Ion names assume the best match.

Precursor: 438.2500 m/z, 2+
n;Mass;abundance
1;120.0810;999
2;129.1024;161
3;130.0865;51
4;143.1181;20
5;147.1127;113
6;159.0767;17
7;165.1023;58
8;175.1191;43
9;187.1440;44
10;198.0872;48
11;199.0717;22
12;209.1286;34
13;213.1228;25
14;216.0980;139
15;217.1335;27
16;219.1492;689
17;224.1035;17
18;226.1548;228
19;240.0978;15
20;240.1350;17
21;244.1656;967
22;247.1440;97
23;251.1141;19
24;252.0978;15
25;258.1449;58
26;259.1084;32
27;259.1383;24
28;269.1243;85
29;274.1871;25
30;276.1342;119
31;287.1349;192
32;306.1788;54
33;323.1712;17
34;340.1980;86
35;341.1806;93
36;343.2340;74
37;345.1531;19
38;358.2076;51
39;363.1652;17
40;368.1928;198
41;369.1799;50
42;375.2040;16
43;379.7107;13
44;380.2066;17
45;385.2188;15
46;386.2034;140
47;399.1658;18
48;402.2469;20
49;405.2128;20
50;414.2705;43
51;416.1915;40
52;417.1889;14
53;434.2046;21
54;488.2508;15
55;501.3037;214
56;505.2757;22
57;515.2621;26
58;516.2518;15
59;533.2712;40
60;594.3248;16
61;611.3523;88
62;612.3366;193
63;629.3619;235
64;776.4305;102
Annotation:
- imm(F), 120.0810
- y1-H2O, 129.1024
- y1-NH3, 130.0865
- y1, 147.1127
- SA internal, 159.0767
- QS-H2O internal, 198.0872
- QS internal, 216.0980
- a2, 219.1492
- y2-H2O, 226.1548
- SAV-H2O internal, 240.1350
- y2, 244.1656
- b2, 247.1440
- SAV internal, 258.1449
- QSA-H2O internal, 269.1243
- FQ internal, 276.1342
- QSA internal, 287.1349
- y6-H2O++, 306.1788
- y3, 343.2340
- FQS-H2O internal, 345.1531
- FQS internal, 363.1652
- b3, 375.2040
- y7-H2O++, 379.7107
- y7-NH3++, 380.2066
- QSAV internal, 386.2034
- y4, 414.2705
- FQSA internal, 434.2046
- y5, 501.3037
- a5, 505.2757
- b5-H2O, 515.2621
- b5, 533.2712
- y6-H2O, 611.3523
- y6-NH3, 612.3366
- y6, 629.3619
- y7, 776.4305
Rank 1: VFQSAVPK
Confidence in the match: 90%
Theoretical neutral mass: 874.4913 Da
Precursor mass error: -6.6 ppm
Share of listed intensity explained: 83%
Source protein: ADP-ribosylation factor-binding protein GGA1 (GGA1, Q9UJY5)
Organism: Homo sapiens
Order not fixed by the main ion series: none

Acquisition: The sample under study is from Homo sapiens. Fragment ions were generated by HCD.